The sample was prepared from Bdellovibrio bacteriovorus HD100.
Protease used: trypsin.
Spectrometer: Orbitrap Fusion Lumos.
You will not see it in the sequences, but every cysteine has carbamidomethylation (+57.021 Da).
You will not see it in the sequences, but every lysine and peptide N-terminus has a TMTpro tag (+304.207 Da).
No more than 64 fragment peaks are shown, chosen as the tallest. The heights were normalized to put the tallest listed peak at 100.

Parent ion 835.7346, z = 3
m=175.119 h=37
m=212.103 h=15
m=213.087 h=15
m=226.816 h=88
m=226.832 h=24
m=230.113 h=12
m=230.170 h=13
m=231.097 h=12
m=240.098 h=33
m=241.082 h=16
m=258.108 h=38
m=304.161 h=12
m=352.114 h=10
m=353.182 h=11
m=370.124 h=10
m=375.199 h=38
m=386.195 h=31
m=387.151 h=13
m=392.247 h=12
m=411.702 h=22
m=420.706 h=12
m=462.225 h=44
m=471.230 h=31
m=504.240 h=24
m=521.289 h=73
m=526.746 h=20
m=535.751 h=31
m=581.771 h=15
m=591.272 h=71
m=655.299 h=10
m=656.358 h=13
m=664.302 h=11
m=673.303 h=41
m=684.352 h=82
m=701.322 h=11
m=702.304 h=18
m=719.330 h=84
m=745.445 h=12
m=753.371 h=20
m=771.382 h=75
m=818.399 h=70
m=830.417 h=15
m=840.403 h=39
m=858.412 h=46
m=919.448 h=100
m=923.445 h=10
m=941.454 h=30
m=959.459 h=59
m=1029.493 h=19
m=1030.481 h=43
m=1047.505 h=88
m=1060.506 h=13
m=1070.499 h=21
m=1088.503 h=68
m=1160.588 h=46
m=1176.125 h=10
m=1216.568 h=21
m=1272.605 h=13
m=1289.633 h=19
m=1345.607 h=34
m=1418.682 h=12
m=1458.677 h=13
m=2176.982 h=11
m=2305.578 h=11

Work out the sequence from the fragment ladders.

The precursor, m/z 835.7346 with charge state 3+, has neutral mass 2504.182 Da.

y ladder (C-terminus first), start = water + proton (19.018):
y1 175.119: +156.101 = R
y2 304.161: +129.042 = E
y3 375.199: +71.038 = A
y4 504.240: +129.041 = E
y5 591.272: +87.032 = S
y6 719.330: +128.058 = Q
y7 818.399: +99.069 = V
y8 919.448: +101.049 = T
y9 1047.505: +128.057 = Q
y10 1160.588: +113.083 = L/I
y11 1289.633: +129.045 = E
Final y -> MH+: 1215.56 = residues not identified by this step

From the N-terminus, the b series, with one proton (1.007) as its origin:
b1 392.247: +391.240 = S with the terminal +304.21
b2 521.289: +129.042 = E
b3 684.352: +163.063 = Y
b4 771.382: +87.030 = S
b5 858.412: +87.030 = S
b6 959.459: +101.047 = T
b7 1088.503: +129.044 = E
b8 1216.568: +128.065 = Q
b9 1345.607: +129.039 = E
b10 1458.677: +113.070 = L/I

Spectrum assigned to SEYSSTEQELQTVQSEAER (calc. 2504.184 Da). Note that the steps do not separate L from I.

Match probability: 99%
Fragment ions:
175.119	y1
304.161	y2
375.199	y3
504.240	y4
591.272	y5
719.330	y6
818.399	y7
919.448	y8
1047.505	y9
1160.588	y10
1289.633	y11
392.247	b1
521.289	b2
684.352	b3
771.382	b4
858.412	b5
959.459	b6
1088.503	b7
1216.568	b8
1345.607	b9
1458.677	b10
701.322	y6-H2O
702.304	y6-NH3
1029.493	y9-H2O
1030.481	y9-NH3
1272.605	y11-NH3
753.371	b4-H2O
840.403	b5-H2O
941.454	b6-H2O
1070.499	b7-H2O
656.358	a3
830.417	a5
1060.506	a7
212.103	internal QT-H2O
213.087	internal TE-H2O
230.113	internal QT
231.097	internal TE
240.098	internal EQ-H2O
258.108	internal EQ
387.151	internal EQE